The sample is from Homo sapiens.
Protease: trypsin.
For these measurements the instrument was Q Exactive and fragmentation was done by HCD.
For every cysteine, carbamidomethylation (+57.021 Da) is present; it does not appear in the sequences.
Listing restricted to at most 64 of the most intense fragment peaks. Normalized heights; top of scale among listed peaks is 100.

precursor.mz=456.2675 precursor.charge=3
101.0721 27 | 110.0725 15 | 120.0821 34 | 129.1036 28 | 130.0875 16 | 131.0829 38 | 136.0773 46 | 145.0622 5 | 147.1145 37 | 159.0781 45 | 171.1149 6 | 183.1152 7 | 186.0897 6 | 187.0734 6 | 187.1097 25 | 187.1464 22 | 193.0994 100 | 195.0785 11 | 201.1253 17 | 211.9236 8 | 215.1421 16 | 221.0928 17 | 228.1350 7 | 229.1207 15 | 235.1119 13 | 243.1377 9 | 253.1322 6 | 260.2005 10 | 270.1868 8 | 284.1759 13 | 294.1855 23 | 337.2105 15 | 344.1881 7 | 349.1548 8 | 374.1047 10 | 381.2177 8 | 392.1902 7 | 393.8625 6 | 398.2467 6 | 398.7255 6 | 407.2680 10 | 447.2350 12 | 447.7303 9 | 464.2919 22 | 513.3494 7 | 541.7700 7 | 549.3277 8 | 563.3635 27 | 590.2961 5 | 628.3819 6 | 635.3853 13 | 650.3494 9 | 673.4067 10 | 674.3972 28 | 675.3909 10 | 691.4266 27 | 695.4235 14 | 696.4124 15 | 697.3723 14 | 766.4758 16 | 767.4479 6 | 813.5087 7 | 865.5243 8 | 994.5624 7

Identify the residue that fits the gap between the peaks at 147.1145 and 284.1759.
The interval measures 137.0614 and matches histidine (H), residue mass 137.0589.

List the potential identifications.
SATLEVAGQLIHK
Match confidence: confident

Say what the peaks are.
159.08 -> b2, 131.08 -> a2, 147.11 -> y1, 129.10 -> y1-18, 101.07 -> imm Q, 766.48 -> y7, 130.09 -> y1-17, 110.07 -> imm H, 695.42 -> y6, 284.18 -> y2, 865.52 -> y8, 994.56 -> y9

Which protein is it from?
Intercellular adhesion molecule 1 (ICAM1, P05362), residues 372 to 384.

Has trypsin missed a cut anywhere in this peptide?
None present.

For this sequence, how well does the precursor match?
Calc. m/z 456.2611, error +13.9 ppm.